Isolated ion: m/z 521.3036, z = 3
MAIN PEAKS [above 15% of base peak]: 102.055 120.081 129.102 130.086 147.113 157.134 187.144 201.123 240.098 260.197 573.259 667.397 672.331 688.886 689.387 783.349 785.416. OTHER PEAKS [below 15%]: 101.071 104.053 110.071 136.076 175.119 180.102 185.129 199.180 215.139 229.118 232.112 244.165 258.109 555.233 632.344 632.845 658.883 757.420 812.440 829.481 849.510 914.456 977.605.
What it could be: {"DINNKKTDLFILK": "very strong, 99%"}
Modifications: none; Monoisotopic mass: 1560.8875 Da; Order not shown by the fragments: D1-I2, N3-K5, T7-F10
Peaks accounted for:
| m/z | ion |
|---|---|
| 120.081 | immonium F |
| 129.102 | y1-H2O+ |
| 130.086 | y1-NH3+ |
| 147.113 | y1+ |
| 187.144 | y3++ |
| 201.123 | a2+ |
| 229.118 | b2+ |
| 260.197 | y2+ |
| 658.883 | y11-NH3++ |
| 667.397 | y11++ |
| 849.510 | y7+ |
| 977.605 | y8+ |

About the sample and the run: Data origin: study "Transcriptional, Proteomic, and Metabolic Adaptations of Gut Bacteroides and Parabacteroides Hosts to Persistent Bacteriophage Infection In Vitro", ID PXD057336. Protein cleavage by trypsin. Acquisition details: instrument Orbitrap Exploris 480, fragmentation HCD.